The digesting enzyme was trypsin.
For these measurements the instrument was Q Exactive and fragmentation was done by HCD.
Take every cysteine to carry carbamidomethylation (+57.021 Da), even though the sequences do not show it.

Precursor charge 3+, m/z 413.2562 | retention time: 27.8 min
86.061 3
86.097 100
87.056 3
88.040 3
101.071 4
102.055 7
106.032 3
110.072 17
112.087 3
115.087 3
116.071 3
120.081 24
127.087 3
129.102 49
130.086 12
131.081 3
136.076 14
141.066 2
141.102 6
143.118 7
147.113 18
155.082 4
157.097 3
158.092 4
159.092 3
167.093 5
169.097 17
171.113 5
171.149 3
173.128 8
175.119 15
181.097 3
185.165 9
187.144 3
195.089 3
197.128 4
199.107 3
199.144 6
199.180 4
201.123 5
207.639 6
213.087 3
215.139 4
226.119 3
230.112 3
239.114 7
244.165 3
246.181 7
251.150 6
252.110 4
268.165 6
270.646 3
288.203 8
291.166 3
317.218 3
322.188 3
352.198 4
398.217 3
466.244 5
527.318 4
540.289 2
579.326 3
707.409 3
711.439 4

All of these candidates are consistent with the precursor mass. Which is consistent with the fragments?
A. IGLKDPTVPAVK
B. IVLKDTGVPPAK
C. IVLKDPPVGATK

Answer A: IGLKDPTVPAVK. How many b and y ions does each candidate match? 7 for A, 1 for B and 1 for C.

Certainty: high
Fragment matches:
147.11  y1
246.18  y2
317.22  y3
207.64  y4++
711.44  y7
171.11  b2
527.32  b5
129.10  y1-H2O
130.09  y1-NH3
707.41  b7-H2O
143.12  a2
268.17  VPA internal
86.10  imm(L/I)
88.04  imm(D)